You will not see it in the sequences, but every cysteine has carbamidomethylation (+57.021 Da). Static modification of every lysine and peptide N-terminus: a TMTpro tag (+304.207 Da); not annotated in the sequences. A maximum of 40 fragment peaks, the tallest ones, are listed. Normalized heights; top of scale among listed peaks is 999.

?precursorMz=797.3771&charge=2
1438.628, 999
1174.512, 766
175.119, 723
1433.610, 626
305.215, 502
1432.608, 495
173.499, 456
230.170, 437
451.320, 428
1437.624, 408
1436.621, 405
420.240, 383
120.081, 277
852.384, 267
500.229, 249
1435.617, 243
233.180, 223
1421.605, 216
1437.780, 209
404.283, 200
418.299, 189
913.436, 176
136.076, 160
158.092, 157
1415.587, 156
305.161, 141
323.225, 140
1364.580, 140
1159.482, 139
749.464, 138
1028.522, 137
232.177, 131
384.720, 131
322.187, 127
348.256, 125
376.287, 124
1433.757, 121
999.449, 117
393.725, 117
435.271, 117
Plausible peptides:
1. DCTGNFCLFR: near certain
Monoisotopic mass: 1592.7400 Da
Precursor error: -0.2 ppm
Matched intensity: 34%
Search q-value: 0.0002
Residues the ladder does not order: C2-T3, G4-N5
Explained peaks: [(120.081, "immonium F"), (158.092, "y1-NH3"), (175.119, "y1"), (305.161, "y2-NH3"), (305.215, "cleaved tag"), (322.187, "y2"), (420.240, "b1"), (435.271, "y3"), (852.384, "b5"), (913.436, "y7"), (999.449, "b6"), (1159.482, "b7"), (1174.512, "y9")]

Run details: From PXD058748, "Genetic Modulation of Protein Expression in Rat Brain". Taxonomy: Rattus norvegicus. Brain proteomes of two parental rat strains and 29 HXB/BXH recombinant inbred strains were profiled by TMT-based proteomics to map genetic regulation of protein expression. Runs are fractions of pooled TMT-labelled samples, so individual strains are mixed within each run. Sample conditions: material: whole brain. Peptides were produced with trypsin as the protease. Tandem mass spectra were obtained on Orbitrap Fusion by means of HCD fragmentation.